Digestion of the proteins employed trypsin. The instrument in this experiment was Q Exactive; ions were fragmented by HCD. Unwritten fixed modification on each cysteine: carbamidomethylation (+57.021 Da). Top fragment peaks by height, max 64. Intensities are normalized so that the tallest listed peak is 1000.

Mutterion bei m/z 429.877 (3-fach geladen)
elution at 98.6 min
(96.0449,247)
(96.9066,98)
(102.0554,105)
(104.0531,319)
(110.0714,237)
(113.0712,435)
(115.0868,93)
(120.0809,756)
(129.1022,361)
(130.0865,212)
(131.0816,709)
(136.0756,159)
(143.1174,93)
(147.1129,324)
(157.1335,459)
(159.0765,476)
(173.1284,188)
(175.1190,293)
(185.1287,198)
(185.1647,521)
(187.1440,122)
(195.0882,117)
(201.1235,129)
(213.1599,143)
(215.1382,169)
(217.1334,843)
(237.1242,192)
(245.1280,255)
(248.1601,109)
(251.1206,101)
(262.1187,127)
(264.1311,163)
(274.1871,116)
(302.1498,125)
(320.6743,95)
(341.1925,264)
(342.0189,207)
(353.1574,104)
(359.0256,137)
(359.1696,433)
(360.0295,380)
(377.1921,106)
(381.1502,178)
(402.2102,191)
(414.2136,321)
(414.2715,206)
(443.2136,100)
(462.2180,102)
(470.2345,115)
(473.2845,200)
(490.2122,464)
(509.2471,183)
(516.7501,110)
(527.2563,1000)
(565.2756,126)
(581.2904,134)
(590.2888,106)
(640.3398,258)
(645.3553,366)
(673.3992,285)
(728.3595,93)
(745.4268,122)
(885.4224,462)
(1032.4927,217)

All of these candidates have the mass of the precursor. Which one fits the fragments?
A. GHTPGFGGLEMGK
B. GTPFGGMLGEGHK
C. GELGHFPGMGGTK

GTPFGGMLGEGHK (B).

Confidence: 0.99
Annotation:
102.0554  immonium E
104.0531  immonium M
110.0714  immonium H
120.0809  immonium F
129.1022  y1-H2O
130.0865  y1-NH3
131.0816  a2
147.1129  y1
159.0765  b2
262.1187  FGG internal
264.1311  y5++
302.1498  PFG internal
320.6743  y6++
341.1925  y3
359.1696  PFGG internal
377.1921  y7-H2O++
381.1502  GEGH internal
443.2136  y9++
470.2345  y4
490.2122  PFGGM internal
509.2471  y5-H2O
516.7501  y10++
527.2563  y5
565.2756  y11++
640.3398  y6
885.4224  y9
1032.4927  y10